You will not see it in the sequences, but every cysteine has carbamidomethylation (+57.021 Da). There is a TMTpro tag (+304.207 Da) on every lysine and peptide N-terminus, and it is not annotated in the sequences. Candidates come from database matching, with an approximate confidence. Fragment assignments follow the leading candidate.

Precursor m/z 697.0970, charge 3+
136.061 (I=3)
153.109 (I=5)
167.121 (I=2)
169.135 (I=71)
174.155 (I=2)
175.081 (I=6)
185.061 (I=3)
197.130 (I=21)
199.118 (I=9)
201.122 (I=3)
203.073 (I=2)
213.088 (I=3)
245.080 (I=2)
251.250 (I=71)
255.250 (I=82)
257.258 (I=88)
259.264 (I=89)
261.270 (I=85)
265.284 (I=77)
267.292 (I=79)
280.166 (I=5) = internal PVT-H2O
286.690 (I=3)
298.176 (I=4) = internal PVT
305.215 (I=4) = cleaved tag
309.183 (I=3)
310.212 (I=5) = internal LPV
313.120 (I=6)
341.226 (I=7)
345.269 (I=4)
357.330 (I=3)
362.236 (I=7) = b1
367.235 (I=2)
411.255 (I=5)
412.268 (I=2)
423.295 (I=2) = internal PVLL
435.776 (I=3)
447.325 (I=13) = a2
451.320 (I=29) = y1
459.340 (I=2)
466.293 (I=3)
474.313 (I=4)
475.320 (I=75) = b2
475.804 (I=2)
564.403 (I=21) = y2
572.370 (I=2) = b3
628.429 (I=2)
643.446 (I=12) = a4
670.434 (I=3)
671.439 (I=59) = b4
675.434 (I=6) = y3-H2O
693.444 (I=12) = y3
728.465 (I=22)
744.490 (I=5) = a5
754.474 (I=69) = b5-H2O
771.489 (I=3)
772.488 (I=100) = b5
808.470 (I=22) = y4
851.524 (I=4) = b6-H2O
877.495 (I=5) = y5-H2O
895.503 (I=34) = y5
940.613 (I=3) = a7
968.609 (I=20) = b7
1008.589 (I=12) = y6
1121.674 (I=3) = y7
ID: GLPVTPVLLSDELK (very strong, 99%)
Theoretical neutral mass: 2088.2691 Da; Share of listed intensity explained: 41%; Backbone bonds with an ion: 12 of 13; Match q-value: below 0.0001; Protein: Diphosphomevalonate decarboxylase (Mvd, G3GRT8); Taxon: Cricetulus griseus; Stretches of unproven order: P6-V7

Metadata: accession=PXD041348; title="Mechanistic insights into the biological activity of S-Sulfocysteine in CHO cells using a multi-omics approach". This one is from Cricetulus griseus. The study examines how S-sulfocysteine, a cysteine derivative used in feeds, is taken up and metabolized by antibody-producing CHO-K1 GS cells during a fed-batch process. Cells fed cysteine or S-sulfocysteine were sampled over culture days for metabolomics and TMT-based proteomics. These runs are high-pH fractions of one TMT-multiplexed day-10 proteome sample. Protease used: trypsin. These spectra were measured on timsTOF Pro.